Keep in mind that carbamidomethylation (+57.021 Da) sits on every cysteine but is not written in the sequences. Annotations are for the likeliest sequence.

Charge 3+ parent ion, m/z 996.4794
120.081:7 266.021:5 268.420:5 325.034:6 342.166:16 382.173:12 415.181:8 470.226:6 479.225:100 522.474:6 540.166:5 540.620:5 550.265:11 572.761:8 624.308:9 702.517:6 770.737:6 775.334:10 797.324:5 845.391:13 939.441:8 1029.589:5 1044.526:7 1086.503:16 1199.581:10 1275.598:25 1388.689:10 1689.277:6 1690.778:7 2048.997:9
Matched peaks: 382.17 -> y3; 479.23 -> y4; 550.27 -> y5; 939.44 -> y8; 470.23 -> y8++; 1086.50 -> y9; 1199.58 -> y10; 1275.60 -> b12; 1388.69 -> b13; 845.39 -> b16++; 2049.00 -> b19; 775.33 -> y7-NH3; 572.76 -> b11-H2O++; 415.18 -> int(IADD); 120.08 -> imm F
Suggested sequence: MDDGQVRTASTIIADDVIFFQNAPPEH (probable)
Modifications: none | Chemical formula: C130H199N35O44S | Mass error: +1.1 ppm | Intensity explained: 72% | Bonds covered: 9 of 26 | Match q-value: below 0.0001 | Protein match: Single-stranded DNA-binding protein, mitochondrial (LOC113508427, A0A7E5X262) | Precursor neutral mass: 2986.416 Da | Stretches of unproven order: M1-I12, A14-D16, F20-N22, P25-H27

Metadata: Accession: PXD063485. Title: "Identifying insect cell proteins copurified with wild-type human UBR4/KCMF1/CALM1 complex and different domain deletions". Organism: Trichoplusia ni. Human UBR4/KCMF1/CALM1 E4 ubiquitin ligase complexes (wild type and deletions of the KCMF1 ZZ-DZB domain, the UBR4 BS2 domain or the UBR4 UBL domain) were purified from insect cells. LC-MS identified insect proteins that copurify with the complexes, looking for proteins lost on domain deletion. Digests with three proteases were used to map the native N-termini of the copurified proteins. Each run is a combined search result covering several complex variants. Experimental condition: strain: High Five cells; material: purified recombinant human UBR4/KCMF1/CALM1 complex with copurified insect proteins; extract: HisTrap affinity and size-exclusion purification. Digestion of the proteins employed trypsin. Spectra were recorded on Orbitrap Exploris 480 using HCD fragmentation.